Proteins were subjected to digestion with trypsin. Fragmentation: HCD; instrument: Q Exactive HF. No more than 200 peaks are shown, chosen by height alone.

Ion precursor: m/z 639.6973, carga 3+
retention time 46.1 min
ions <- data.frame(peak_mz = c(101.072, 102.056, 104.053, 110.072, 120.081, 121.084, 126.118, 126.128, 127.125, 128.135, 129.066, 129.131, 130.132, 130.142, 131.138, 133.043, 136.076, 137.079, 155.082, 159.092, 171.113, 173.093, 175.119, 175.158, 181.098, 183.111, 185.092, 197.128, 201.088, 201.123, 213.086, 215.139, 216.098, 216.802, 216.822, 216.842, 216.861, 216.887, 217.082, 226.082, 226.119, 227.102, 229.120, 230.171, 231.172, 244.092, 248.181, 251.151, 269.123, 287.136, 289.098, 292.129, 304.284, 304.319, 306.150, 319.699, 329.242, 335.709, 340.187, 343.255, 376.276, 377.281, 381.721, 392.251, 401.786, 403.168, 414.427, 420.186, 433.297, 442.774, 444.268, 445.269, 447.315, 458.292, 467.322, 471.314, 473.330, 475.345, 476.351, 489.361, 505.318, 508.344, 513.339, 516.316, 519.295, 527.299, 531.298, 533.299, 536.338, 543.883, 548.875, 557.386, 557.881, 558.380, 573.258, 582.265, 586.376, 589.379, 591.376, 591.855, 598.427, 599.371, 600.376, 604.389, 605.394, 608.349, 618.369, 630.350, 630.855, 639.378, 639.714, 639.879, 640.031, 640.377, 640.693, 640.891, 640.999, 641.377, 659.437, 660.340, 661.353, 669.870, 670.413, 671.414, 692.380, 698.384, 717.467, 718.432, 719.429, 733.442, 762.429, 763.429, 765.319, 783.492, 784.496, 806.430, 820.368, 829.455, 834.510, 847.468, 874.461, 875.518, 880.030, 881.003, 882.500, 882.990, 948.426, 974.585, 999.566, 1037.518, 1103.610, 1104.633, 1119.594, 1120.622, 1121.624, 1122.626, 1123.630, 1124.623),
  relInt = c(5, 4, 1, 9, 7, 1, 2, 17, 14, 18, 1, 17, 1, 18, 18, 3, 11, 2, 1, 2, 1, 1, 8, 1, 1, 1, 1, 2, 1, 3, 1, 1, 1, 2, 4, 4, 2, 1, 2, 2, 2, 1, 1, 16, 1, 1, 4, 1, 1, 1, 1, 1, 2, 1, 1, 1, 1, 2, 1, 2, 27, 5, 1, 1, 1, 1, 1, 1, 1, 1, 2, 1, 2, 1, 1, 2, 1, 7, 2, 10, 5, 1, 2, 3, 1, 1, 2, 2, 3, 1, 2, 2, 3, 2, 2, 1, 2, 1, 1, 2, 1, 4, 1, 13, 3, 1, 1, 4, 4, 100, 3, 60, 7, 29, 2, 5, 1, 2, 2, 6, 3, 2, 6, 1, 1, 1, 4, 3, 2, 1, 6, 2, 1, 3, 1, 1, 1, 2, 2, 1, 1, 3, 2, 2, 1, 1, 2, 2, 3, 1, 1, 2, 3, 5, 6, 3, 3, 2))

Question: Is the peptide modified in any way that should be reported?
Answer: Yes - a TMT 6/10/11-plex tag on the N-terminus and a TMT 6/10/11-plex tag on K13.

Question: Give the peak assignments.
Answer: 376.276 is y1 +K[+229.1629]; 475.345 is y2 +V; 604.389 is y3 +E; 718.432 is y4 +N; 847.468 is y5 +E; 343.255 is b1 +[+229.1629]-L; 471.314 is b2 +Q; 599.371 is b3 +Q; 670.413 is b4 +A; 783.492 is b5 +L; 999.566 is b7 +TD; 586.376 is y3-H2O; 829.455 is y5-H2O; 101.072 is immonium Q; 102.056 is immonium E; 230.171 is tag ion; 126.118 is reporter; 126.128 is reporter; 127.125 is reporter; 128.135 is reporter; 129.131 is reporter; 130.132 is reporter; 130.142 is reporter; 131.138 is reporter; 231.172 is tag ion iso1; 377.281 is y1 iso1; 476.351 is y2 iso1; 600.376 is b3 iso1; 605.394 is y3 iso1; 671.414 is b4 iso1; 784.496 is b5 iso1

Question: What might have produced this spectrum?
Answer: [+229.1629]-LQQALTDAENEVK[+229.1629]
Certainty: confident